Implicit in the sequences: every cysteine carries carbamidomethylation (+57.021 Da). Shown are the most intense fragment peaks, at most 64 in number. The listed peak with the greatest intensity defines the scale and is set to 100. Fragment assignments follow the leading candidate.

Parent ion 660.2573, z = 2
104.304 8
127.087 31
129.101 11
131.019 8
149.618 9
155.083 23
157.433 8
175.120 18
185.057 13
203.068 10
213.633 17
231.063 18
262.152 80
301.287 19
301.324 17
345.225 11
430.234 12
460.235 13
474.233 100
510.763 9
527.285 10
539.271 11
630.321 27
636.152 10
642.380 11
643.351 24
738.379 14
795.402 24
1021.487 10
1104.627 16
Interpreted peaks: 175.120 (y1 +R), 262.152 (y2 +S), 474.233 (y4 +PD), 630.321 (y6 +GV), 231.063 (b2 +DD), 203.068 (a2)
Sequence: DDDDNDGVPDSR
Confidence: fairly confident
Other possibilities: none
Chemical formula: C49H74N16O27; Calculated mass: 1318.4909 Da; Error: +6.9 ppm; Explained intensity: 43%; From protein: Cartilage oligomeric matrix protein (COMP, P49747); Position in protein: 470-481; Measured neutral mass: 1318.500 Da; Specificity: one end was not made by the enzyme

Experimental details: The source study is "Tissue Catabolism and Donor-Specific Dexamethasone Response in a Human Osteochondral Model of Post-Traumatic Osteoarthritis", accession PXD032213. Sample from Homo sapiens. Conditions of this sample: material: explant culture medium; clinical group: normal (Collins grade 0-1); treatment: mechanical injury + TNF-alpha/IL-6/sIL-6R; dose: 60% strain impact; 25 ng/mL TNF-alpha + 50 ng/mL IL-6 + 250 ng/mL sIL-6R; time: pooled medium days 3-21; medium: low-glucose phenol red-free DMEM. Peptides were produced with trypsin as the protease. MS/MS on Q Exactive HF-X, fragmentation by HCD.